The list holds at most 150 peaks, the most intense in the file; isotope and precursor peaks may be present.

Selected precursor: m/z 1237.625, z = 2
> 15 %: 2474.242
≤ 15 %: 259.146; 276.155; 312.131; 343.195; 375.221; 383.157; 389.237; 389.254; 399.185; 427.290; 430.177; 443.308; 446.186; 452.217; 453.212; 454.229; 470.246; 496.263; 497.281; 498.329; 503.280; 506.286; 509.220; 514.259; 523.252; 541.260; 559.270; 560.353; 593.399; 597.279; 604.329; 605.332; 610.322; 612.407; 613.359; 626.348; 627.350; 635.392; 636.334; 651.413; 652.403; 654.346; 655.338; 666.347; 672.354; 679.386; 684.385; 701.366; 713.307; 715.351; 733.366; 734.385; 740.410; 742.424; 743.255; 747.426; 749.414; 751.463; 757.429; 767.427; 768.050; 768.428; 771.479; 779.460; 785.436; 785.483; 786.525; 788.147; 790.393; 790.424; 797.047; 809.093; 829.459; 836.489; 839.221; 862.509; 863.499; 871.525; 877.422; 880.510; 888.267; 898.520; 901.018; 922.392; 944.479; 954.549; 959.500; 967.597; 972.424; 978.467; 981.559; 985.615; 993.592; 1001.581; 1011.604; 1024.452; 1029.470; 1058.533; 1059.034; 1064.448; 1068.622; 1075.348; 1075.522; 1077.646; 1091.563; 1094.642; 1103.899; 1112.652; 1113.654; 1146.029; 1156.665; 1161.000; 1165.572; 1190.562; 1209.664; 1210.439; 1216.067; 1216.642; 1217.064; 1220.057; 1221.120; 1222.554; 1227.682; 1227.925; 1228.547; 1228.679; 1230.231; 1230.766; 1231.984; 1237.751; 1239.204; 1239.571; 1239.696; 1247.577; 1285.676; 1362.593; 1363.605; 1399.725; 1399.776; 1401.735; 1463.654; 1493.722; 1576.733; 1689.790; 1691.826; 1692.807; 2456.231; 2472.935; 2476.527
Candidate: EGTASILILLTDGDPTSGETNIEK (0.90)
Bond coverage: 18 of 23; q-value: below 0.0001; Measured neutral mass: 2473.235 Da
Ion assignments: 276.155 (y2), 389.237 (y3), 427.290 (internal SILI), 446.186 (b5), 503.280 (y4), 541.260 (b6-H2O), 559.270 (b6), 604.329 (y5), 605.332 (y5+i), 654.346 (b7-H2O), 672.354 (b7), 733.366 (y6), 767.427 (b8-H2O), 785.436 (b8), 790.393 (y7), 877.422 (y8), 880.510 (b9-H2O), 898.520 (b9), 978.467 (y9), 993.592 (b10-H2O), 1011.604 (b10), 1075.522 (y10), 1094.642 (b11-H2O), 1112.652 (b11), 1113.654 (b11+i), 1190.562 (y11), 1209.664 (b12-H2O), 1227.682 (b12), 1228.679 (b12+i), 1247.577 (y12), 1362.593 (y13), 1363.605 (y13+i), 1399.725 (b14), 1463.654 (y14), 1576.733 (y15), 2474.242 (prec)

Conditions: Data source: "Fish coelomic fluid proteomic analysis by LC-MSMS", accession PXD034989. Digested with trypsin. Acquisition instrument: timsTOF Pro.